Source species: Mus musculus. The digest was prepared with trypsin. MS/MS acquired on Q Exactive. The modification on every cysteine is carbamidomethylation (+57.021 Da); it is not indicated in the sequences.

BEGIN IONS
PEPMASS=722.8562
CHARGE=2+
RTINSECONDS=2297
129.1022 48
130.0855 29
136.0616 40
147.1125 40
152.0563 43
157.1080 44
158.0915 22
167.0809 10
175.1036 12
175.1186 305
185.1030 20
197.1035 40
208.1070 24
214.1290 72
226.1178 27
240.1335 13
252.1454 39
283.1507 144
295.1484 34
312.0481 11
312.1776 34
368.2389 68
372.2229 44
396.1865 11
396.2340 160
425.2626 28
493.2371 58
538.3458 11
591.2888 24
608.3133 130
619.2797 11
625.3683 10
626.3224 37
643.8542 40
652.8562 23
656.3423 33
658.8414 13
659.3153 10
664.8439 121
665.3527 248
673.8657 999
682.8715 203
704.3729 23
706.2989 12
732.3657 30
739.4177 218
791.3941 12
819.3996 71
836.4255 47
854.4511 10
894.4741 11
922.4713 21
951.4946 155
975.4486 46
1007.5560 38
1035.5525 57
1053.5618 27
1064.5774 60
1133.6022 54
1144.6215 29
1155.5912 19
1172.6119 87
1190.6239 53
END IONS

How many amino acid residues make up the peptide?
Residues: 12.

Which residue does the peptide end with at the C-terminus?
It is arginine (R).

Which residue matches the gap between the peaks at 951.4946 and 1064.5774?
Gap of 113.0828 observed, consistent with residue mass 113.0841 for leucine or isoleucine (L/I).

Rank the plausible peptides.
{"RGS[+79.9663]LPDNSILHR": "99%"}

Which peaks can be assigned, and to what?
y1 175.1186, y2 312.1776, y3 425.2626, y4 538.3458, y5 625.3683, y6 739.4177, y7 854.4511, y8 951.4946, y9 1064.5774, b2 214.1290, b6 706.2989, y1-H2O 157.1080, y1-NH3 158.0915, y2-NH3 295.1484, y7-H2O 836.4255, y10-H3PO4 1133.6022, y11-H3PO4 1190.6239, b2-NH3 197.1035, b3-H3PO4 283.1507, b4-H3PO4 396.2340, b6-H3PO4 608.3133, b9-H3PO4 922.4713, b10-H3PO4 1035.5525, b11-H3PO4 1172.6119, precursor-H3PO4++ 673.8657

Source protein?
Sorbin and SH3 domain-containing protein 2 (Sorbs2, Q3UTJ2), residues 827 to 838.

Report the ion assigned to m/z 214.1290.
The signal at m/z 214.1290 corresponds to b2, namely the first 2 residues (RG), charge 1+.

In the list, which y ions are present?
y1, y2, y3, y4, y5, y6, y7, y8 and y9.

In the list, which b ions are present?
b2 and b6.